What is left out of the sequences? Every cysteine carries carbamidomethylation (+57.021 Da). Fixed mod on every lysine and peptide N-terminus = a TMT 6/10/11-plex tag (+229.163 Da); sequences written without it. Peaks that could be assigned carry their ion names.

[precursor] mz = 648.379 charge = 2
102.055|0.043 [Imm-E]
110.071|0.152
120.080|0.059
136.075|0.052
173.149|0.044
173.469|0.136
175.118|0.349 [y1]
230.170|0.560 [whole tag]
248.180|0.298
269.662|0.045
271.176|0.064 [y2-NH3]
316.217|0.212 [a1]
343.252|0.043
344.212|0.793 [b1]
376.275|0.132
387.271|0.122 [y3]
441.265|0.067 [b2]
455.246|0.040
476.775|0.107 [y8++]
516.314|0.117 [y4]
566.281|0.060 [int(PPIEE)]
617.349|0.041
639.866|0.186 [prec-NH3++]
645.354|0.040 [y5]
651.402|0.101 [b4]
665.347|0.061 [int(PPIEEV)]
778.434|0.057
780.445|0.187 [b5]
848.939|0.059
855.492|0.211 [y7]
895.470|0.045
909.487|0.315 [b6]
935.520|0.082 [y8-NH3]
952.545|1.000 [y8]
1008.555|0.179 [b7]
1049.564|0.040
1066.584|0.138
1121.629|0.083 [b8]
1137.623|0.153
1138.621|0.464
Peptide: NPPIEEVIR, firm, 99%
Modifications: only the fixed ones
Intensity explained: 71%
Cleavages seen: 7 of 8
Taxon: Chaetomium thermophilum
Measured neutral mass: 1294.743 Da
Order not shown by the fragments: P3-I4

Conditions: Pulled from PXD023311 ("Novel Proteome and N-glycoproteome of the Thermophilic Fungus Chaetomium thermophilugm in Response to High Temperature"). Taxon: Thermochaetoides thermophila. Proteins were proteolysed with trypsin. The peptide ions were fragmented by HCD; the mass spectrometer was Q Exactive Plus.